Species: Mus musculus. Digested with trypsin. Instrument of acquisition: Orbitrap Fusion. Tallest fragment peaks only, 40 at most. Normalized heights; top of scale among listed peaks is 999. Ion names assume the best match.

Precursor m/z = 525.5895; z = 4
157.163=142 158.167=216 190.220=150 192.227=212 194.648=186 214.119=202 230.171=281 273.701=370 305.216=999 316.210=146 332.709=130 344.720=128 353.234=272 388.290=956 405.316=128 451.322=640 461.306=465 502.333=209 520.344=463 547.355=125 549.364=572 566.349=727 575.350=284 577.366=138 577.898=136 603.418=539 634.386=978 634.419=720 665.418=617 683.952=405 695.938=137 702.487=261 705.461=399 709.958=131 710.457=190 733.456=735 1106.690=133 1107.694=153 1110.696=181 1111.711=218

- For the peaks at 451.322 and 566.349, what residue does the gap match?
  A gap of 115.027 fits aspartate (D), residue mass 115.027.

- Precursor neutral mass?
  It comes to 2098.329 Da, via (m/z − 1.00728) × 4.

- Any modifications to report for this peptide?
  Yes, the following: a TMTpro tag on K2, a TMTpro tag on K9 and a TMTpro tag on K12.

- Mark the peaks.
  214.119 internal GGV, 305.216 cleaved tag, 451.322 y1+, 502.333 b2-H2O+, 520.344 b2+, 547.355 internal K[TMTpro]GG, 549.364 y4++, 566.349 y2+, 577.366 b3+, 603.418 internal GIK[TMTpro], 634.386 b4+, 634.419 y6++, 665.418 y3+, 683.952 y7++, 702.487 internal VGIK[TMTpro], 705.461 a5+, 733.456 b5+

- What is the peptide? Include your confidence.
  SK[TMTpro]GGVVGIK[TMTpro]VDK[TMTpro]
Assignment confidence: almost certain

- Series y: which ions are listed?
  y1, y2, y3, y4, y6 and y7.

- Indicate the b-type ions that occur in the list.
  b2, b3, b4 and b5.

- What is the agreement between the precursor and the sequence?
  The calculated m/z is 525.5897, so the error is -0.3 ppm.